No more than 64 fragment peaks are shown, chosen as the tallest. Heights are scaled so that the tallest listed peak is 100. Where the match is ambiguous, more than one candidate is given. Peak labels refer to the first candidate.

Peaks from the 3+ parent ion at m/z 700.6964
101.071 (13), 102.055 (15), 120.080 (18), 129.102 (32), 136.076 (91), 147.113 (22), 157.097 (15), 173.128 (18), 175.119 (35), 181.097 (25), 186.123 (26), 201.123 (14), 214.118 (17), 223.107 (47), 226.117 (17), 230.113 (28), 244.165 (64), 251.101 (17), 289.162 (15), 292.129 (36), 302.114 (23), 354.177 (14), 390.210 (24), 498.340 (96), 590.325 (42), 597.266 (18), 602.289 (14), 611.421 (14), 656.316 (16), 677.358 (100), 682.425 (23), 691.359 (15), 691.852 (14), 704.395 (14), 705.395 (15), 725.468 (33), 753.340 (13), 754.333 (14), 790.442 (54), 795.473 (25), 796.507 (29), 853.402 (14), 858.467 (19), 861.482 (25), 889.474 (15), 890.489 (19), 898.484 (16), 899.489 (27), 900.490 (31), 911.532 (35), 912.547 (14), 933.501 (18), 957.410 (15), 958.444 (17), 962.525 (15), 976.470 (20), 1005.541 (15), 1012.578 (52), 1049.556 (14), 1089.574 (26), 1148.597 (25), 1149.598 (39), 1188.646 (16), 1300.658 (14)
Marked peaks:
- y1 +R, 175.119
- y4 +PLI, 498.340
- y5 +I, 611.421
- y6 +N, 725.468
- y7 +A, 796.507
- y8 +D, 911.532
- y9 +T, 1012.578
- b2 +YQ, 292.129
- b8-H2O, 957.410
- int QPQ, 354.177
- int PQQNE, 597.266
- imm(Q), 101.071
- imm(E), 102.055
- imm(Y), 136.076
First choice: YQPQQNESITDANIPLIR
Match confidence: 90%
Formula: C91H146N26O31
Calculated mass: 2099.0647 Da
Precursor mass error: +1.3 ppm
Explained intensity: 30%
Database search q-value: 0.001
Observed mass: 2099.067 Da
Order taken from the database: Y1-Q2, P3-I9, P15-I17

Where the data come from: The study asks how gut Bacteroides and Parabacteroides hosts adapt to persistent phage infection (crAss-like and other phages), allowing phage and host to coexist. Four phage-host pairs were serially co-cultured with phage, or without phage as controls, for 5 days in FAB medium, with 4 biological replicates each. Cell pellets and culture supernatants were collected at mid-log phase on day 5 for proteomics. The enzyme used for digestion was trypsin. Instrument used: Orbitrap Exploris 480. Fragmentation used: HCD.